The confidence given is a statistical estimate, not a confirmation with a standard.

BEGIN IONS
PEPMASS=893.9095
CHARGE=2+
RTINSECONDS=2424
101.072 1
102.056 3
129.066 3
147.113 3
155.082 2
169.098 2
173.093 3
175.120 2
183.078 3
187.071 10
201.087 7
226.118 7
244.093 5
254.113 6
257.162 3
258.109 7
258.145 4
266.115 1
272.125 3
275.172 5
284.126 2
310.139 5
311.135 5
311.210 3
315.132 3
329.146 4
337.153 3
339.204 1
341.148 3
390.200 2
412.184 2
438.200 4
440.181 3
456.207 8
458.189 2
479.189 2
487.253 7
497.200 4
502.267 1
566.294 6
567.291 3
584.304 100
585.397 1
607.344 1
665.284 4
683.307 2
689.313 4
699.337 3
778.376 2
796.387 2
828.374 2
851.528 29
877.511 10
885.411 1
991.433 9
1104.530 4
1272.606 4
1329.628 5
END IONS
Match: EAAGEGPALYEDPPDQK
Confidence in the match: 99%
Mods: none
Share of listed intensity explained: 81%
Bonds covered: 14 of 16
Source protein: DNA repair nuclease/redox regulator APEX1 (APEX1, P27695)
Protein positions: 36-52
Species: Homo sapiens
Ions assigned: 101.072 -> Imm-Q, 102.056 -> a1+, 129.066 -> int(AG), 147.113 -> y1+, 155.082 -> int(GP), 169.098 -> int(PA), 173.093 -> a2+, 183.078 -> b2-H2O+, 187.071 -> int(GE), 201.087 -> b2+, 226.118 -> int(GPA), 244.093 -> int(DQ), 254.113 -> b3-H2O+, 257.162 -> y2-H2O+, 258.109 -> int(AGE), 258.145 -> y2-NH3+, 266.115 -> int(EGP-H2O), 272.125 -> b3+, 275.172 -> y2+, 284.126 -> int(EGP), 310.139 -> int(DPP), 311.135 -> b4-H2O+, 315.132 -> int(AGEG), 329.146 -> b4+, 339.204 -> int(GPAL), 341.148 -> int(PDQ), 390.200 -> y3+, 438.200 -> int(PPDQ), 440.181 -> b5-H2O+, 458.189 -> b5+, 487.253 -> y4+, 497.200 -> b6-H2O+, 566.294 -> y5-H2O+, 584.304 -> y5+, 665.284 -> b8-H2O+, 683.307 -> b8+, 689.313 -> int(PALYED), 699.337 -> y6+, 778.376 -> b9-H2O+, 796.387 -> b9+, 828.374 -> y7+, 885.411 -> parent-NH3++, 991.433 -> y8+, 1104.530 -> y9+, 1272.606 -> y11+, 1329.628 -> y12+

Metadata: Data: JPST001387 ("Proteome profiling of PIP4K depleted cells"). Biological source: Homo sapiens. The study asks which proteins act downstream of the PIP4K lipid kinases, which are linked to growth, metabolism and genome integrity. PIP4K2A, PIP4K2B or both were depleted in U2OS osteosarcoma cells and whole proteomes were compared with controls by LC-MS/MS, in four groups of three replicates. Sample conditions: strain: U2OS; material: cells. Digest: trypsin. Mass spectrometer: Q Exactive.